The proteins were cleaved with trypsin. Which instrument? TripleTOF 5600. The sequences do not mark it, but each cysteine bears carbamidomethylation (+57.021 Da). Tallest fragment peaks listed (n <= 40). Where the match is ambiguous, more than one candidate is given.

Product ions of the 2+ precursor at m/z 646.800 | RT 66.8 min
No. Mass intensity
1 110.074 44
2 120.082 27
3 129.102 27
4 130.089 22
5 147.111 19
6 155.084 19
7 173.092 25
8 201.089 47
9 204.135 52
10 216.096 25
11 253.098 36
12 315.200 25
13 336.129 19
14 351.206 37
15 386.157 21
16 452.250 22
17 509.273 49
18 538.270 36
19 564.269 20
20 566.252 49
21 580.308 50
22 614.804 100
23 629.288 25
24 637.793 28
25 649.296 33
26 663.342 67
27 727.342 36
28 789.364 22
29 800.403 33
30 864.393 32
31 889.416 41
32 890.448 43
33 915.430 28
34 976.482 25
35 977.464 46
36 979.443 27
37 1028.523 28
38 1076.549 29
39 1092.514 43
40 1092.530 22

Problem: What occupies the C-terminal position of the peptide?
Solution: Lysine, K.

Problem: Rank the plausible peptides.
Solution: AELDHM[+15.9949]AGTFGK
Chance of being right: 99%

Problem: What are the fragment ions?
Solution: 110.074 -> imm(H), 120.082 -> imm(F), 129.102 -> y1-H2O, 130.089 -> y1-NH3, 147.111 -> y1, 173.092 -> a2, 201.089 -> b2, 204.135 -> y2, 351.206 -> y3, 452.250 -> y4, 509.273 -> y5, 566.252 -> b5, 580.308 -> y6, 614.804 -> precursor-CH4SO++, 637.793 -> precursor-H2O++, 649.296 -> b6-CH4SO, 663.342 -> y7-CH4SO, 727.342 -> y7, 800.403 -> y8-CH4SO, 864.393 -> y8, 915.430 -> y9-CH4SO, 979.443 -> y9, 1092.514 -> y10

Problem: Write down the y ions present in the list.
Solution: y1, y2, y3, y4, y5, y6, y7, y8, y9 and y10.

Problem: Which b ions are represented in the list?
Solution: b2 and b5.

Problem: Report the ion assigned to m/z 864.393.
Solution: Peak m/z 864.393 -> y8: the last 8 residues (HMAGTFGK), charge 1+.

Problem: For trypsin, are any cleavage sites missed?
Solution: Count: 0.